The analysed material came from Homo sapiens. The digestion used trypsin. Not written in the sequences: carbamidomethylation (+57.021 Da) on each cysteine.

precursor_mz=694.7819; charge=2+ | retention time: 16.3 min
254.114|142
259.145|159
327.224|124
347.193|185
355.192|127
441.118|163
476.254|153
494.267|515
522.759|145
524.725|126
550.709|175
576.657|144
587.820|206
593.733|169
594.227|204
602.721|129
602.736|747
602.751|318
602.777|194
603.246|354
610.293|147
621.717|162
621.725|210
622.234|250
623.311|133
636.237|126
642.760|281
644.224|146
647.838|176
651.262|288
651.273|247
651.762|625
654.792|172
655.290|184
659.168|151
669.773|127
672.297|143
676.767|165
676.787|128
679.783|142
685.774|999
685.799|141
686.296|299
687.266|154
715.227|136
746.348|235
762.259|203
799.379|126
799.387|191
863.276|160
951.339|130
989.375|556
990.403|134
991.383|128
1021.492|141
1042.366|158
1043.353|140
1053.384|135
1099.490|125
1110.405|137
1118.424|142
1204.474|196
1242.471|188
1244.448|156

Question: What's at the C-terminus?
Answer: Lysine (K).

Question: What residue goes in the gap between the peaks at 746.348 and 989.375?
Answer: The spacing comes out at 243.027. That corresponds to tyrosine (Y) with phosphorylation, residue mass 243.030.

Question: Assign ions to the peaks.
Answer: y3 at 347.193 | y4 at 494.267 | y6 at 746.348 | y7 at 989.375 | y9 at 1204.474 | y9^2 at 602.736 | y10^2 at 651.262 | b8 at 1042.366 | b10^2 at 621.725 | y4-H2O at 476.254 | y8-NH3^2 at 550.709 | y9-H2O^2 at 593.733 | y9-NH3^2 at 594.227 | y10-NH3^2 at 642.760 | b3-H2O at 254.114 | b6-H2O at 762.259 | precursor-H2O^2 at 685.774

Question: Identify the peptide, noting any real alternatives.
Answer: SPSQY(+79.97)HDFAEK [near certain]

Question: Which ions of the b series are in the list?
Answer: b8 and b10.

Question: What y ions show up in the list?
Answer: y3, y4, y6, y7, y9 and y10.

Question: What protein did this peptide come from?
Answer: Transcription factor 20 (TCF20, Q9UGU0), residues 1005 to 1015.

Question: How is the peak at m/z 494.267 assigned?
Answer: The peak at m/z 494.267 is assigned to y4, which represents the last 4 residues (FAEK), charge 1+.